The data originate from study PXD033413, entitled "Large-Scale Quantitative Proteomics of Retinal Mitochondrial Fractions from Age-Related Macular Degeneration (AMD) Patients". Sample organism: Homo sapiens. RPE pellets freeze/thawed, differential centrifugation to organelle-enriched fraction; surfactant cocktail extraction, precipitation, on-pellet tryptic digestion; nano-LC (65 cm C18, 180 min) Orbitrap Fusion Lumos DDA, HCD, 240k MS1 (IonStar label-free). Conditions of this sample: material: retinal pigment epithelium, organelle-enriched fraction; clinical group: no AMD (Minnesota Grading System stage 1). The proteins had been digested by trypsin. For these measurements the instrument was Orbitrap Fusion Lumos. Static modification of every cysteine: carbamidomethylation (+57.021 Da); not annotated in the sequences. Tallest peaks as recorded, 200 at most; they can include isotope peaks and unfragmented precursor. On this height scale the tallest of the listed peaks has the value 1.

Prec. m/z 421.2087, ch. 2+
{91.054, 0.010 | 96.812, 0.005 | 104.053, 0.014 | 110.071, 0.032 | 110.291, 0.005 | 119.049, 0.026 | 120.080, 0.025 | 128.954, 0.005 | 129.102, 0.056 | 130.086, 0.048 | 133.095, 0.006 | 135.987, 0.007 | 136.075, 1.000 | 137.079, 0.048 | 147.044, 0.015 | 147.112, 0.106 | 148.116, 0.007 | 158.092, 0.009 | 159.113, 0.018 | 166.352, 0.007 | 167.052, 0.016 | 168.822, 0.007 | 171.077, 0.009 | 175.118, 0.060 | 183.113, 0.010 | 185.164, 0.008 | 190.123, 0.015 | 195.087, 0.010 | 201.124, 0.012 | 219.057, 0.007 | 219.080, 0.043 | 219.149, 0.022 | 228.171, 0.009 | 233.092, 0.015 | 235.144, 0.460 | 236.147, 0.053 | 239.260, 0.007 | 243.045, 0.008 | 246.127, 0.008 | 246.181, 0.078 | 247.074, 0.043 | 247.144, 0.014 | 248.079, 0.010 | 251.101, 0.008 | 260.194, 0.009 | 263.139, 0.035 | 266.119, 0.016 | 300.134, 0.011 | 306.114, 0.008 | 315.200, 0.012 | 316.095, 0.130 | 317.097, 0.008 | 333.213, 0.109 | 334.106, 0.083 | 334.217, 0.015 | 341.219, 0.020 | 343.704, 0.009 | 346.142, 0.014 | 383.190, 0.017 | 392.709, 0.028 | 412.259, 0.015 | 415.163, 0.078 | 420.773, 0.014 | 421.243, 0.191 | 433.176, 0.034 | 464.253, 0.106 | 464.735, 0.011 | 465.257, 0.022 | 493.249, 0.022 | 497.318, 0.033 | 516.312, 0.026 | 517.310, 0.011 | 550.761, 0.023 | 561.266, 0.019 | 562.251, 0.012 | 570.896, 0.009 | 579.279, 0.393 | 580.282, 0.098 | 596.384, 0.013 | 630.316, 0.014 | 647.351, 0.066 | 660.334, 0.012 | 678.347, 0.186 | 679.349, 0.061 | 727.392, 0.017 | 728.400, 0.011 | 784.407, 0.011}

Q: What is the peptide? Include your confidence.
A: YVDMSVK
Confidence in the match: high, 99%

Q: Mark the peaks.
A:
ion	m/z
imm(M)	104.053
y1-H2O	129.102
y1-NH3	130.086
imm(Y)	136.075
imm(Y) 13C	137.079
y1	147.112
y1 13C	148.116
int. MS	219.080
y2-H2O	228.171
a2	235.144
a2 13C	236.147
y2	246.181
int. DM	247.074
int. DM 13C	248.079
b2	263.139
y3-H2O	315.200
int. DMS-H2O	316.095
int. DMS-H2O 13C	317.097
y3	333.213
int. DMS	334.106
y3 13C	334.217
int. VDM	346.142
int. VDMS	433.176
y4	464.253
y4 13C	465.257
y5-H2O	561.266
y5-NH3	562.251
y5	579.279
y5 13C	580.282
y6-H2O	660.334
y6	678.347
y6 13C	679.349

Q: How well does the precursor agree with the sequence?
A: Theoretical m/z = 421.2098, thus error = -2.7 ppm.